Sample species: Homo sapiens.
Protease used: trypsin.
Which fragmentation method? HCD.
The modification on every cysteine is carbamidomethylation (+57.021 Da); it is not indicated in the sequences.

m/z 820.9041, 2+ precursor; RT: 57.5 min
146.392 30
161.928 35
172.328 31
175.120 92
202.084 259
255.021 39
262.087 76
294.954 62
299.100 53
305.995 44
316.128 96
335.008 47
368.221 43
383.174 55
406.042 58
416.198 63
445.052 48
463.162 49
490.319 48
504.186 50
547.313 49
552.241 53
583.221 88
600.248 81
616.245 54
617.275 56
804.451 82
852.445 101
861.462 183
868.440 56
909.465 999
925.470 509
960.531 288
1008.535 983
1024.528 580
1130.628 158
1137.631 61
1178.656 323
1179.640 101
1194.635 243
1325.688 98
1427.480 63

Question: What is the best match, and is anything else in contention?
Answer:
#1 SNNMGIVGGFTQM(+15.99)IR, highly likely, 90%
#2 SNNM(+15.99)GIVGGFTQMIR, less likely, 5%
These differ only in where the modification sits.

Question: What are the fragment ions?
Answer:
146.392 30 ?
161.928 35 ?
172.328 31 ?
175.120 92 y1
202.084 259 b2
255.021 39 ?
262.087 76 ?
294.954 62 ?
299.100 53 b3-NH3
305.995 44 ?
316.128 96 b3
335.008 47 ?
368.221 43 ?
383.174 55 ?
406.042 58 ?
416.198 63 int. NMGI
445.052 48 ?
463.162 49 ?
490.319 48 ?
504.186 50 b5
547.313 49 ?
552.241 53 ?
583.221 88 ?
600.248 81 b6-NH3
616.245 54 ?
617.275 56 b6
804.451 82 ?
852.445 101 ?
861.462 183 y8-CH4SO
868.440 56 y7
909.465 999 ?
925.470 509 y8
960.531 288 y9-CH4SO
1008.535 983 ?
1024.528 580 y9
1130.628 158 ?
1137.631 61 y10
1178.656 323 ?
1179.640 101 ?
1194.635 243 y11
1325.688 98 y12
1427.480 63 ?

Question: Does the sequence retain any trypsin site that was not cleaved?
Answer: Count: 0.

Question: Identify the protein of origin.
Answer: Mitochondrial adenyl nucleotide antiporter SLC25A25 (SLC25A25, Q6KCM7), residues 221 to 235.

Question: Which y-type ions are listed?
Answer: y1, y7, y8, y9, y10, y11 and y12.